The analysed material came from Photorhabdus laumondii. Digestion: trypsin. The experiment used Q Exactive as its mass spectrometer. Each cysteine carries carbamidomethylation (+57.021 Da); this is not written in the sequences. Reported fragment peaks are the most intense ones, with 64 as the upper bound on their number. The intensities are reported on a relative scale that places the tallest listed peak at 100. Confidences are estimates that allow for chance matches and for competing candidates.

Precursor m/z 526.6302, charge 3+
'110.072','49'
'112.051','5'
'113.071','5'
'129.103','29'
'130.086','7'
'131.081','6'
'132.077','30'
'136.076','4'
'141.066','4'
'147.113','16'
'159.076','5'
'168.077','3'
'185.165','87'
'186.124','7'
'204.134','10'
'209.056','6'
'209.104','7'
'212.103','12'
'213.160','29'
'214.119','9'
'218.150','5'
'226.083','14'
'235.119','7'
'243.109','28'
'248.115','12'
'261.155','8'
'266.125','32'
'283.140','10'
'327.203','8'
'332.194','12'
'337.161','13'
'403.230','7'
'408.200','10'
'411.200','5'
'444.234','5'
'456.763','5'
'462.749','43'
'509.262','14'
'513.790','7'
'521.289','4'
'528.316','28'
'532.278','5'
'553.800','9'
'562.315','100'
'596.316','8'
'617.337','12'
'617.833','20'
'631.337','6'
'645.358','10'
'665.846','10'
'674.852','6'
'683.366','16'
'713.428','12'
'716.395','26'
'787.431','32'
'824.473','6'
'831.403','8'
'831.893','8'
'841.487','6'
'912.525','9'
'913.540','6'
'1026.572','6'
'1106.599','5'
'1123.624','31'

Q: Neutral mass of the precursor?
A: Computed: 1576.869 Da. Method: (m/z − 1.00728) × 3.

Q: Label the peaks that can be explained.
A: 129.103: y1-H2O, 130.086: y1-NH3, 147.113: y1, 185.165: a2, 186.124: internal GK, 212.103: internal PN, 213.160: b2, 214.119: internal VN, 218.150: y2, 243.109: internal NQ, 283.140: internal PNA, 327.203: b3, 332.194: y3, 411.200: internal QPNA, 456.763: y9 2+, 513.790: y10 2+, 528.316: y5, 553.800: y11-NH3 2+, 562.315: y11 2+, 596.316: internal PNAQGK, 617.833: y12-NH3 2+, 674.852: y13-NH3 2+, 683.366: y13 2+, 713.428: y7, 716.395: b14 2+, 841.487: y8, 912.525: y9, 913.540: y9 M+1, 1026.572: y10, 1106.599: y11-NH3, 1123.624: y11

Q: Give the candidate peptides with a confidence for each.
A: LVNQPNAQGKPVNAK (confident, 99%)
Probable co-eluting peptide: GAHAAIEAAGGK/2 at m/z 526.78, with 204.134: y2, 261.155: y3, 266.125: b3, 337.161: b4, 403.230: y5, 408.200: b5, 521.289: b6, 532.278: y6, 645.358: y7, 787.431: y9